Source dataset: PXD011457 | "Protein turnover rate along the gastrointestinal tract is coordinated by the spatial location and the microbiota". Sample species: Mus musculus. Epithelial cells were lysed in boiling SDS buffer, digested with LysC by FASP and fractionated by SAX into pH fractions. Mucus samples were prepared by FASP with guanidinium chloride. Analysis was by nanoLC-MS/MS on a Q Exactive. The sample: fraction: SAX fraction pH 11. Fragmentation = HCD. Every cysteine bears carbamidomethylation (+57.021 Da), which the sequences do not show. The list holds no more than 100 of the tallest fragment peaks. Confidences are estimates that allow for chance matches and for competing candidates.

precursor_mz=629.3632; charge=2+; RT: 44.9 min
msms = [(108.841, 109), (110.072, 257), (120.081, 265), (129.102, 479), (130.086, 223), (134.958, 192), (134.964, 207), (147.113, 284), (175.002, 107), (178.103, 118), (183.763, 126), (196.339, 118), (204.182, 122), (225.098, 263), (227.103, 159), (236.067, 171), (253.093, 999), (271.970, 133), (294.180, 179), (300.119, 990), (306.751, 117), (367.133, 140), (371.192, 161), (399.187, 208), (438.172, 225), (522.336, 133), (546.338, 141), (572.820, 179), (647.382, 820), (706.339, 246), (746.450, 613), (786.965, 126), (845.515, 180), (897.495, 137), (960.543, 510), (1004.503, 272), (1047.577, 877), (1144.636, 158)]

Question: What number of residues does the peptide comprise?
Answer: Residue count: 12.

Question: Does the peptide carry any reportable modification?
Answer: No, nothing to report.

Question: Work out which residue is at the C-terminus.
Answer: K (lysine).

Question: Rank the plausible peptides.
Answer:
1) LPSDVVTSVRGK (prob. 99%)

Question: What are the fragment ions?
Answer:
ion	m/z
y1-H2O	129.102
y1-NH3	130.086
y1	147.113
int. PSD	300.119
int. PSDV	399.187
y5	546.338
y11++	572.820
y6	647.382
y7	746.450
y8	845.515
y9	960.543
y10	1047.577
y11	1144.636
Apparently also in the isolation window: DHGGALGPEEFK (2+), giving b2 253.093, y2 294.180, b4 367.133, b5 438.172, y6 706.339, y10 1004.503